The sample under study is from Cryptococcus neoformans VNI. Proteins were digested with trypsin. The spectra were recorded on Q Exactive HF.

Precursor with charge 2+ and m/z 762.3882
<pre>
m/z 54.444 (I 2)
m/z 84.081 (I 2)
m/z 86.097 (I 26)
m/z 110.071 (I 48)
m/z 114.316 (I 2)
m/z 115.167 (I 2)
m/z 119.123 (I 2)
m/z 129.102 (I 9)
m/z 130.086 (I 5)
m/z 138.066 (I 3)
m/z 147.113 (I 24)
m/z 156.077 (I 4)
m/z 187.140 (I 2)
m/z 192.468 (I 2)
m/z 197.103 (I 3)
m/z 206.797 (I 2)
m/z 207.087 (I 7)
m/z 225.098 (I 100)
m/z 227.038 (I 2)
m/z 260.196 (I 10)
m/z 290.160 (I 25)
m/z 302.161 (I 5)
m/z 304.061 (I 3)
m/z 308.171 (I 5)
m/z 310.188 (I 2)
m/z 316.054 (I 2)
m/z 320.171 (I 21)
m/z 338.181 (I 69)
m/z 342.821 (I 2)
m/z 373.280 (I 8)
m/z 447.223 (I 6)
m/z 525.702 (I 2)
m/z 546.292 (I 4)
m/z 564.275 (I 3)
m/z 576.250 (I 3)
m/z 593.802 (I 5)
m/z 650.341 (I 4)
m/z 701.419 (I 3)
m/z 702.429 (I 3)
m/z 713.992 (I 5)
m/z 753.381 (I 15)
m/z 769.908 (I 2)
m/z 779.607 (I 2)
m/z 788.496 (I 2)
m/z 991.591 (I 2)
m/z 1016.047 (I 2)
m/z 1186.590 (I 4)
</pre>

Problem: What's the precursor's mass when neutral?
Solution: Neutral mass: 1522.762 Da; formula: (m/z − 1.00728) × 2.

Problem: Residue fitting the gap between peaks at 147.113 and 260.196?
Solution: The gap equals 113.083 and corresponds to leucine or isoleucine (L/I), which has a residue mass of 113.084.

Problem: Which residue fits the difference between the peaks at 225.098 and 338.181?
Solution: The residue mass of leucine or isoleucine (L/I) is 113.084, which matches the gap of 113.083.

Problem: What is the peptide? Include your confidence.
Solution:
* HSLPEGSDVNDLIK (high)

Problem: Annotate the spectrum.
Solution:
ion	m/z
y1	147.113
y2	260.196
y3	373.280
y6	701.419
y11	1186.590
y11 2+	593.802
y12 2+	650.341
b2	225.098
b3	338.181
b5	564.275
b11 2+	576.250
y1-H2O	129.102
y1-NH3	130.086
b2-H2O	207.087
b3-H2O	320.171
a2	197.103
a3	310.188
prec-H2O 2+	753.381
Imm-K-NH3	84.081
Imm-L/I	86.097
Imm-H	110.071

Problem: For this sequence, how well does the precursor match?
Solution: With a calculated m/z of 762.3886, the error comes to -0.6 ppm.